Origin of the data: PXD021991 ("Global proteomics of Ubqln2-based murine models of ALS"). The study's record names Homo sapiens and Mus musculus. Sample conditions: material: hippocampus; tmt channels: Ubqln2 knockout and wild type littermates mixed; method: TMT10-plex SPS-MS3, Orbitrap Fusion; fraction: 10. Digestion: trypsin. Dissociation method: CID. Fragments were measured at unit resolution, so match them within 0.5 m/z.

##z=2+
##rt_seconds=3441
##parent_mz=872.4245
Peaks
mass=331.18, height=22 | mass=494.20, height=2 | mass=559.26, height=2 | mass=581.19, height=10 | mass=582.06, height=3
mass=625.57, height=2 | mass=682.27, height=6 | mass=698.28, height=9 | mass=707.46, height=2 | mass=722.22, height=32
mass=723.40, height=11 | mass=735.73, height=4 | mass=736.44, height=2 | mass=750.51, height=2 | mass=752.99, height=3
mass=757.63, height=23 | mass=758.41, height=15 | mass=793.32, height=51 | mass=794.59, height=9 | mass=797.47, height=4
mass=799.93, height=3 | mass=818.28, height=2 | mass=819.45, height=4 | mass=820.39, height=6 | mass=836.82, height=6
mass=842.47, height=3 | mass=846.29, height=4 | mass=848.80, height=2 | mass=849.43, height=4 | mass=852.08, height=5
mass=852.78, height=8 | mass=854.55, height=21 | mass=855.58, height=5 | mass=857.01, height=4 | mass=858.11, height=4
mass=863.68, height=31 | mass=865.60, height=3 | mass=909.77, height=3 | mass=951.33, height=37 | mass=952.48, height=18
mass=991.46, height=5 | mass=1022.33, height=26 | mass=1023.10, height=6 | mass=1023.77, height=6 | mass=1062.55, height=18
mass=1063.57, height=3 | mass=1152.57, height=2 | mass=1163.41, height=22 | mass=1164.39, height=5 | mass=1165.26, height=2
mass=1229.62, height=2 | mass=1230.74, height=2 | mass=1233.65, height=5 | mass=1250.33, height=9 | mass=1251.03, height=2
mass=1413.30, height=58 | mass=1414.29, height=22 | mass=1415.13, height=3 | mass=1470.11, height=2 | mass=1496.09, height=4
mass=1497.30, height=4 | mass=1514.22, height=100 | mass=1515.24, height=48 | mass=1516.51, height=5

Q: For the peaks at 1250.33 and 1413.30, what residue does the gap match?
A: The residue mass of tyrosine (Y) is 163.06, which matches the gap of 162.97.

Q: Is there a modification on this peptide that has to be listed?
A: Yes, specifically a TMT 6/10/11-plex tag on the N-terminus.

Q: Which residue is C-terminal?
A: Asparagine, written N.

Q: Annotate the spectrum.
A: 331.18 (y3), 494.20 (y4), 581.19 (y5), 682.27 (y6), 854.55 (y8), 951.33 (y9), 1022.33 (y10), 559.26 (b3), 722.22 (b4), 793.32 (b5), 991.46 (b7), 1062.55 (b8), 1163.41 (b9), 1250.33 (b10), 1413.30 (b11), 1233.65 (b10-NH3), 863.68 (parent-H2O++), 582.06 (y5 iso1), 723.40 (b4 iso1), 855.58 (y8 iso1), 952.48 (y9 iso1), 1063.57 (b8 iso1), 1164.39 (b9 iso1), 1414.29 (b11 iso1)

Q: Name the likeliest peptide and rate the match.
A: {"[TMT6plex]-NNTYAPTATSYTPN": 0.99}

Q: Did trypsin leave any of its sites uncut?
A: It has none.